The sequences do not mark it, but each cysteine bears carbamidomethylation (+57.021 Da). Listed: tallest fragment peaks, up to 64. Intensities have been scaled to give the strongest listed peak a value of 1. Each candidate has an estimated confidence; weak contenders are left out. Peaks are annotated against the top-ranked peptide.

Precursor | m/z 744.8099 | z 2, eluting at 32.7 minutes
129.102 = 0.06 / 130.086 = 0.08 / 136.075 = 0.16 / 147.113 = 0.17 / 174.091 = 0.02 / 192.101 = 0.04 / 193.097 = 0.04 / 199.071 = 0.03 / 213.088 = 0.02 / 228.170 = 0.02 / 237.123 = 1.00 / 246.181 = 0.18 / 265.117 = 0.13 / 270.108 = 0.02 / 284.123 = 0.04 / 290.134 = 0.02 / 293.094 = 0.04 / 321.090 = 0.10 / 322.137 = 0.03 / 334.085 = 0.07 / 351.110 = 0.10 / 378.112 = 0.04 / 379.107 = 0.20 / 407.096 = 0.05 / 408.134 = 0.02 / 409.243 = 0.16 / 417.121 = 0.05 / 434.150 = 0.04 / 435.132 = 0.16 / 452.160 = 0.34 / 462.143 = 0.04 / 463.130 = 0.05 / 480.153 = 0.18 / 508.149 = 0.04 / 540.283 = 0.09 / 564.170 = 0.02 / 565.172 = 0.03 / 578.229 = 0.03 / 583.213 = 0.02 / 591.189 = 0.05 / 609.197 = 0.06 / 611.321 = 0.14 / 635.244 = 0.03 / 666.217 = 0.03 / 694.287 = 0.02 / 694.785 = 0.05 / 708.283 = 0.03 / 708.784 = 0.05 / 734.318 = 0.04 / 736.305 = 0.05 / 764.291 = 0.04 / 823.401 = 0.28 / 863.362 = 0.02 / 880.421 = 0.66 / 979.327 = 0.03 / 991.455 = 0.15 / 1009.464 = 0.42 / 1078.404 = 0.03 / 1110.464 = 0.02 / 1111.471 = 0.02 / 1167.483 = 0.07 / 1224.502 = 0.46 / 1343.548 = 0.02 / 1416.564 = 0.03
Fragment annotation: 880.421: y8, 1009.464: y9, 452.160: a4, 823.401: y7, 246.181: y2, 480.153: b4, 147.113: y1, 409.243: y3, 136.075: imm. Y, 991.455: y9-H2O, 611.321: y5, 540.283: y4, 130.086: y1-NH3, 129.102: y1-H2O, 609.197: b5, 591.189: b5-H2O, 284.123: internal-EGP, 462.143: b4-H2O, 578.229: internal-PDAMY, 666.217: b6, 213.088: internal-PD, 228.170: y2-H2O, 270.108: internal-GPD
Candidate peptides:
- [+42.0106]-YGGCEGPDAMYVK (99%)
Molecular formula: C64H93N15O22S2 | Calculated mass: 1487.6061 Da | Mass error: -0.6 ppm | From protein: Elongin-C (ELOC, Q15369) | Protein positions: 8-20 | Protein's organism: Homo sapiens | Precursor neutral mass: 1487.605 Da | Residues whose order the peaks leave open: Y1-C4, P7-D8

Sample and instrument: Sampled organism(s): Homo sapiens. How were the ions fragmented? By HCD.